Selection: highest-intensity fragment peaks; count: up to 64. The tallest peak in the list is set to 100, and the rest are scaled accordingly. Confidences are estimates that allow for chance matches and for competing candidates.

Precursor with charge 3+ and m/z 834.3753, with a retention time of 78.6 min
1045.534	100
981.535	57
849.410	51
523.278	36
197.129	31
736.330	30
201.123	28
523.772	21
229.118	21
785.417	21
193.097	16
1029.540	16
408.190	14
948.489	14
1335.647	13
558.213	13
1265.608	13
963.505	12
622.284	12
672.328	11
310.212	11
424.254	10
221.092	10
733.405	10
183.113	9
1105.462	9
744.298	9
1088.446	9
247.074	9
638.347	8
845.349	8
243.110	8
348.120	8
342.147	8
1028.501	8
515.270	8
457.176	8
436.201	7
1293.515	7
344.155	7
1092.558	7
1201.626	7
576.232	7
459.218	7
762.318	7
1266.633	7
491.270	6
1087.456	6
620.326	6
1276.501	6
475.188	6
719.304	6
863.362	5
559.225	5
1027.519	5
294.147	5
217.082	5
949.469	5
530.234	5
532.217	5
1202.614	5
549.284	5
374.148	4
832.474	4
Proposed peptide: EVMDTWTNQMGYPVLNVDNM(+15.99)K
How sure: confident, 99%
PTMs: oxidation on M20
Monoisotopic mass: 2500.1073 Da
Precursor mass error: -1.3 ppm
Bonds covered: 15 of 20
Observed mass: 2500.104 Da
Order taken from the database: E1-V2, M3-D4, N8-Q9, V17-D18, M20-K21
Peak labels: 294.147 = y2, 408.190 = y3, 622.284 = y5, 736.330 = y6, 849.410 = y7, 948.489 = y8, 1045.534 = y9, 523.278 = y9++, 1265.608 = y11, 229.118 = b2, 475.188 = b4, 576.232 = b5, 762.318 = b6, 863.362 = b7, 1105.462 = b9, 1293.515 = b11, 459.218 = y4-CH4SO, 672.328 = y6-CH4SO, 719.304 = y6-NH3, 785.417 = y7-CH4SO, 981.535 = y9-CH4SO, 1027.519 = y9-H2O, 1028.501 = y9-NH3, 491.270 = y9-CH4SO++, 1201.626 = y11-CH4SO, 342.147 = b3-H2O, 457.176 = b4-H2O, 558.213 = b5-H2O, 744.298 = b6-H2O, 845.349 = b7-H2O, 1087.456 = b9-H2O, 1088.446 = b9-NH3, 1276.501 = b11-NH3, 201.123 = a2, 193.097 = internal GY-CO, 197.129 = internal PV, 217.082 = internal DT, 221.092 = internal GY, 243.110 = internal NQ, 247.074 = internal MD, 310.212 = internal PVL, 344.155 = internal TNQ, 348.120 = internal MDT, 374.148 = internal NQM, 424.254 = internal PVLN, 530.234 = internal WTNQ, 638.347 = internal PVLNVD

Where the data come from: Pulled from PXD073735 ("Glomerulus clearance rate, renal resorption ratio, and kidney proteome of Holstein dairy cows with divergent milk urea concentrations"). Species of origin: Bos taurus. Experimental condition: strain: German Holstein; material: kidney cortex and medulla; medium: total mixed ration, 15% crude protein. The protease used was trypsin. Mass spectrometer: Q Exactive HF.